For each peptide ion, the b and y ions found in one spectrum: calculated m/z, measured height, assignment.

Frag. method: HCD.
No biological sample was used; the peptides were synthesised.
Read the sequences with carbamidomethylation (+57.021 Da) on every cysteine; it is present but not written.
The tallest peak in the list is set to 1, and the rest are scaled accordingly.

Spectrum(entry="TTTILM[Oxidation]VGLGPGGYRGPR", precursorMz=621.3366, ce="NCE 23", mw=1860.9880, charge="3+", peaks=[(203.10, 0.262, "b2"), (304.15, 0.055, "b3"), (417.23, 0.109, "b4"), (430.23, 0.022, "y8++"), (458.74, 0.126, "y9++"), (515.28, 0.071, "y10++"), (530.32, 0.017, "b5"), (543.79, 0.435, "y11++"), (593.33, 0.290, "y12++"), (666.85, 0.482, "y13++"), (677.35, 0.015, "b6"), (723.39, 0.992, "y14++"), (776.42, 0.022, "b7"), (779.93, 0.325, "y15++"), (830.45, 1.000, "y16++"), (880.98, 0.022, "y17++")])

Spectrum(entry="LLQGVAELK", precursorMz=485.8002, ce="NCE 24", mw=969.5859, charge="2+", peaks=[(147.11, 0.043, "y1"), (227.18, 0.604, "b2"), (260.20, 0.148, "y2"), (280.18, 0.009, "y5++"), (355.23, 0.148, "b3"), (372.72, 0.350, "y7++"), (389.24, 0.060, "y3"), (412.26, 0.020, "b4"), (429.26, 0.182, "y8++"), (460.28, 0.137, "y4"), (511.32, 0.019, "b5"), (559.34, 0.053, "y5"), (582.36, 0.007, "b6"), (616.37, 0.704, "y6"), (711.40, 0.017, "b7"), (744.43, 1.000, "y7"), (824.49, 0.004, "b8"), (857.51, 0.130, "y8")])

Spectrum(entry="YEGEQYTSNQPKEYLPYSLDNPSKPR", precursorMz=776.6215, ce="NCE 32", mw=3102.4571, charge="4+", peaks=[(175.12, 0.091, "y1"), (272.17, 0.406, "y2"), (292.68, 0.229, "y5++"), (293.11, 1.000, "b2"), (349.70, 0.183, "y6++"), (350.13, 0.303, "b3"), (400.27, 0.059, "y3"), (407.21, 0.095, "y7++"), (463.76, 0.076, "y8++"), (479.18, 0.117, "b4"), (487.30, 0.156, "y4"), (507.27, 0.151, "y9++"), (584.35, 0.711, "y5"), (588.80, 0.059, "y10++"), (607.24, 0.084, "b5"), (635.34, 0.037, "y16+++"), (637.33, 0.756, "y11++"), (693.87, 0.073, "y12++"), (698.39, 0.519, "y6"), (745.05, 0.057, "y19+++"), (775.40, 0.046, "y13++"), (778.73, 0.109, "y20+++"), (813.42, 0.450, "y7"), (833.08, 0.097, "y21+++"), (859.37, 0.042, "b14++"), (875.77, 0.035, "y22+++"), (915.91, 0.038, "b15++"), (926.51, 0.185, "y8"), (937.79, 0.073, "y24+++"), (952.50, 0.173, "y16++"), (1013.54, 0.363, "y9"), (1073.55, 0.036, "y18++"), (1117.07, 0.080, "y19++"), (1167.59, 0.099, "y20++"), (1176.60, 0.145, "y10"), (1249.12, 0.061, "y21++"), (1273.65, 0.552, "y11"), (1386.74, 0.039, "y12"), (1425.63, 0.031, "b12")])

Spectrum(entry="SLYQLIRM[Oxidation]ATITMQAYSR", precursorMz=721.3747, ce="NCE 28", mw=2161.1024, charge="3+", peaks=[(175.12, 0.114, "y1"), (201.12, 0.243, "b2"), (262.15, 0.108, "y2"), (364.19, 0.048, "b3"), (378.18, 0.035, "y6++"), (425.21, 0.217, "y3"), (437.76, 0.030, "b7++"), (492.25, 0.035, "b4"), (496.25, 0.414, "y4"), (511.28, 0.217, "b8++"), (546.80, 0.139, "b9++"), (597.32, 0.285, "b10++"), (605.33, 0.113, "b5"), (624.31, 0.589, "y5"), (704.39, 0.201, "b12++"), (718.41, 0.037, "b6"), (722.86, 0.177, "y12++"), (755.35, 0.537, "y6"), (779.40, 0.204, "y13++"), (835.94, 0.231, "y14++"), (856.40, 1.000, "y7"), (869.45, 0.091, "b15++"), (874.51, 0.036, "b7"), (899.97, 0.271, "y15++"), (969.48, 0.356, "y8"), (981.50, 0.405, "y16++"), (1070.53, 0.165, "y9"), (1092.59, 0.085, "b9"), (1193.63, 0.139, "b10"), (1306.72, 0.085, "b11")])

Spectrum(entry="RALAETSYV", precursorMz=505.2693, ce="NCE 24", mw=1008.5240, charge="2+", peaks=[(118.09, 0.322, "y1"), (281.15, 0.451, "y2"), (446.73, 0.060, "b8++"), (541.31, 0.114, "b5"), (642.36, 0.160, "b6"), (729.39, 1.000, "b7"), (892.45, 0.627, "b8")])

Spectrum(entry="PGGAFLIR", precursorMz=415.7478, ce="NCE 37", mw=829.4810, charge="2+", peaks=[(155.08, 0.155, "b2"), (175.12, 0.333, "y1"), (212.10, 0.103, "b3"), (283.14, 0.060, "b4"), (288.20, 0.057, "y2"), (401.29, 0.051, "y3"), (430.21, 0.033, "b5"), (548.36, 0.109, "y4"), (619.39, 0.061, "y5"), (676.41, 0.181, "y6"), (733.44, 1.000, "y7")])

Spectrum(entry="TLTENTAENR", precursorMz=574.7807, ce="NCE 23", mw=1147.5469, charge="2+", peaks=[(175.12, 0.024, "y1"), (215.14, 0.589, "b2"), (289.16, 0.070, "y2"), (316.19, 0.122, "b3"), (418.20, 0.081, "y3"), (445.23, 0.044, "b4"), (467.71, 0.556, "y8++"), (489.24, 0.146, "y4"), (524.26, 0.071, "y9++"), (559.27, 0.045, "b5"), (590.29, 0.138, "y5"), (660.32, 0.043, "b6"), (704.33, 0.295, "y6"), (833.37, 0.213, "y7"), (934.42, 1.000, "y8")])

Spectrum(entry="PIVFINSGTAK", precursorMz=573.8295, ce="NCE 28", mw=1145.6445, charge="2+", peaks=[(147.11, 0.138, "y1"), (211.14, 0.908, "b2"), (310.21, 0.330, "b3"), (419.23, 0.024, "y8++"), (457.28, 0.117, "b4"), (463.25, 0.041, "y5"), (468.76, 0.039, "y9++"), (577.29, 0.196, "y6"), (690.38, 0.245, "y7"), (837.45, 0.632, "y8"), (936.51, 1.000, "y9"), (1049.60, 0.137, "y10")])